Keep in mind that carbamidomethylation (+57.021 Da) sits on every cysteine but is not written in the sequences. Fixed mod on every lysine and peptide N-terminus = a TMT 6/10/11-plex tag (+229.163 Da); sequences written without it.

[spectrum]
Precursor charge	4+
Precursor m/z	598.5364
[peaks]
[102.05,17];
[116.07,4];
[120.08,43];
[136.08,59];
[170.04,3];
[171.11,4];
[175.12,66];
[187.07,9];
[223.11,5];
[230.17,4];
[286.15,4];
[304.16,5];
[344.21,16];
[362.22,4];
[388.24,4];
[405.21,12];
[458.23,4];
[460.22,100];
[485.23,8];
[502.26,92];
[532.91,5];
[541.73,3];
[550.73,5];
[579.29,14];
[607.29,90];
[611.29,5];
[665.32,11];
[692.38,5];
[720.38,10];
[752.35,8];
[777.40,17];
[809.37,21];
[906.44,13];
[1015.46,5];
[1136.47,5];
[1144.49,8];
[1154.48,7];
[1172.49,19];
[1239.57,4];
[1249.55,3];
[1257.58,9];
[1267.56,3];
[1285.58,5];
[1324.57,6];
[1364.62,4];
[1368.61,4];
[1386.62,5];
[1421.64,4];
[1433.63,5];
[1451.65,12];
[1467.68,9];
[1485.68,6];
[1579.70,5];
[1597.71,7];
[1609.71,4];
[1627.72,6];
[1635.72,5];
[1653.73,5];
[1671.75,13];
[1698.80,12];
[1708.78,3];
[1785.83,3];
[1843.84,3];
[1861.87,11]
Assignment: DDFLGEVEIPSLGSYPTER with a calcium ion in place of two protons (+37.947 Da) (unlocalised)
Probability correct: 90%
Not ruled out: -
Source protein: HECT-type E3 ubiquitin transferase (NEMVEDRAFT_v1g161803, A7RR93)
Protein's organism: Nematostella vectensis
Precursor neutral mass: 2390.116 Da
Annotated peaks: 102.05 Imm-E, 120.08 Imm-F, 136.08 Imm-Y, 171.11 internal-LG, 175.12 y1+, 187.07 internal-GE, 230.17 cleaved tag, 286.15 y2-H2O+, 304.16 y2+, 405.21 y3+, 460.22 b2+, 485.23 y4-NH3+, 502.26 y4+, 579.29 a3+, 607.29 b3+, 665.32 y5+, 692.38 a4+, 720.38 b4+, 752.35 y6+, 777.40 b5+, 809.37 y7+, 906.44 b6+, 1015.46 y18-NH3++, 1144.49 a8+, 1154.48 b8-H2O+, 1172.49 b8+, 1257.58 a9+, 1267.56 b9-H2O+, 1285.58 b9+, 1364.62 b10-H2O+, 1368.61 y12-H2O+, 1386.62 y12+, 1451.65 b11-H2O+, 1467.68 y13-H2O+, 1485.68 y13+, 1597.71 y14-NH3+, 1653.73 y15-H2O+, 1671.75 y15+, 1708.78 b14-H2O+

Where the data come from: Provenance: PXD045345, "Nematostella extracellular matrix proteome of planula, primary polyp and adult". organism=Nematostella vectensis. Experimental condition: material: decellularized mesoglea (extracellular matrix). The proteins had been digested by trypsin. Instrument = Q Exactive.